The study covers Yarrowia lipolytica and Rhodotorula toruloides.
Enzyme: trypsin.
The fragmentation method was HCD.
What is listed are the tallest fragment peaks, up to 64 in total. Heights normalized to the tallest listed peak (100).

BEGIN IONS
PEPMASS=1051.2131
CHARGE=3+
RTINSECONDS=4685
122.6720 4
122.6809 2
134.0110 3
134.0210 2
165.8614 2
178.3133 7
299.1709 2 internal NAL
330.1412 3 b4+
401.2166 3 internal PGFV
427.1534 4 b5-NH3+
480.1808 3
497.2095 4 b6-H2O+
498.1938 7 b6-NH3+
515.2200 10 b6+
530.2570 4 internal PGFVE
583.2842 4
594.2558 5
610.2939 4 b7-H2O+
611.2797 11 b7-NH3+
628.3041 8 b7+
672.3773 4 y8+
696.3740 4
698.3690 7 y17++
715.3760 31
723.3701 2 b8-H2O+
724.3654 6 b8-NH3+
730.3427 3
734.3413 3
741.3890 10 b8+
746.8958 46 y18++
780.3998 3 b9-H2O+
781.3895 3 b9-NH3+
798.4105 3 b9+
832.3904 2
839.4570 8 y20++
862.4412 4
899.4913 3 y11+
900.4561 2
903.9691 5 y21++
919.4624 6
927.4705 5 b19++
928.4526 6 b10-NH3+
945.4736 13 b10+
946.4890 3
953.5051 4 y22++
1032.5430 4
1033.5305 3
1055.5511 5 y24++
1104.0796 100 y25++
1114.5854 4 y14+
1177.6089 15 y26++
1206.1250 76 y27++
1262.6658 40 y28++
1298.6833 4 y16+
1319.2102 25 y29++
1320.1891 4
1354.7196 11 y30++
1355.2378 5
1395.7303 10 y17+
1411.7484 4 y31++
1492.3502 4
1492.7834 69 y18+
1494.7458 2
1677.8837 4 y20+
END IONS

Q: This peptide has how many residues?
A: 35 residues.

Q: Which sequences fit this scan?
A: SGGQNALLGFPGFVEGKPPPSGSAGAVAAAAAAAR (99%)

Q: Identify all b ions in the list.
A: b4, b6, b7, b8, b9, b10 and b19.

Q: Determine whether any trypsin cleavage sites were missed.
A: It has none.

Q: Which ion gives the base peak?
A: That's y25++ at m/z 1104.0796, in other words the last 25 residues (PGFVEGKPPPSGSAGAVAAAAAAAR), charge 2+.

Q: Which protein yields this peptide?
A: RHTO0S01e16578g1_1 (RHTO0S_01e16578g, A0A061AF50, Rhodotorula toruloides), residues 243 to 277 (shared; other genes: 1).